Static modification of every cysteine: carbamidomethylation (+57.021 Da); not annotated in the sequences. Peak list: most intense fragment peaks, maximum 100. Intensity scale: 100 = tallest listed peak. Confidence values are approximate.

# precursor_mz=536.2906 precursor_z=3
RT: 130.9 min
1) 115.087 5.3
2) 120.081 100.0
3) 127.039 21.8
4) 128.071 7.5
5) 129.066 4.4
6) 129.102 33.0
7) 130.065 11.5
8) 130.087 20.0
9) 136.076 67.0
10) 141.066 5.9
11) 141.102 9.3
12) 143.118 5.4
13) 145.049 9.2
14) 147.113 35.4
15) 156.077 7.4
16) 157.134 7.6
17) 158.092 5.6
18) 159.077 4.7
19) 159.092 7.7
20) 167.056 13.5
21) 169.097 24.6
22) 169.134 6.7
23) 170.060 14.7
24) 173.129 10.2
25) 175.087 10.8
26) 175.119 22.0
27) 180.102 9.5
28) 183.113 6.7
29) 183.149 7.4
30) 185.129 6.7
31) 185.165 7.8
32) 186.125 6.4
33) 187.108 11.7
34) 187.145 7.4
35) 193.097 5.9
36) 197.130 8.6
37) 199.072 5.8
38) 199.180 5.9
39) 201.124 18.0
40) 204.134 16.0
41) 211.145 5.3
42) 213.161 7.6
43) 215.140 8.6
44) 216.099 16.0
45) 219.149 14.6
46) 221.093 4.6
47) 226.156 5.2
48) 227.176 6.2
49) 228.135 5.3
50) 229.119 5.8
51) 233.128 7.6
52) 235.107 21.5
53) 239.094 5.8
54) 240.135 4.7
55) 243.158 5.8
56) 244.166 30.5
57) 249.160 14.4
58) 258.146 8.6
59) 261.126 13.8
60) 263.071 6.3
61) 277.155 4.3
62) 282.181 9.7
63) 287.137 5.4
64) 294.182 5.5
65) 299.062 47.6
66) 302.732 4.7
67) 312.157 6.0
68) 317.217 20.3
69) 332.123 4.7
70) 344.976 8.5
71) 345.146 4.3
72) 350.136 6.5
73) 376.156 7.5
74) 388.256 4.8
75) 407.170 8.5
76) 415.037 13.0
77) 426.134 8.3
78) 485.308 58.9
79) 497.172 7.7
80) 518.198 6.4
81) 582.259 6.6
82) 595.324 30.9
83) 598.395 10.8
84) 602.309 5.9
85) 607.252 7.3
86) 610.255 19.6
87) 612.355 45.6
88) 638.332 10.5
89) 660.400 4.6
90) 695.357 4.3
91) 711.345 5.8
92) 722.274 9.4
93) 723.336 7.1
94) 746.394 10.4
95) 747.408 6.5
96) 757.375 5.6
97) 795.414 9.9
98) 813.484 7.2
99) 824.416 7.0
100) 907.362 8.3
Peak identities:
147.11 y1
204.13 y2
317.22 y3
388.26 y4
485.31 y5
243.16 y5²⁺
598.40 y6
813.48 y8
261.13 b2
376.16 b3
610.26 b5
723.34 b6
129.10 y1-H2O
130.09 y1-NH3
186.13 y2-H2O
187.11 y2-NH3
197.13 b2-CH4SO
312.16 b3-CH4SO
233.13 a2
582.26 a5
282.18 int. IPA
287.14 int. ASQ
350.14 int. DYA
426.13 int. M(ox)DY
497.17 int. M(ox)DYA
136.08 Y immonium
Peptide call: LM(ox)DYAIASQIPALGK [99%]
Molecular formula: C72H119N17O22S; Share of listed intensity explained: 33%; Cleavages seen: 11 of 14; Observed mass: 1605.850 Da; Stretches of unproven order: L1-M2, Y4-A5, S8-Q9

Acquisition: The study's record names Caenorhabditis elegans and Homo sapiens. Digestion was done with trypsin. How were the spectra acquired? On Q Exactive HF, using HCD.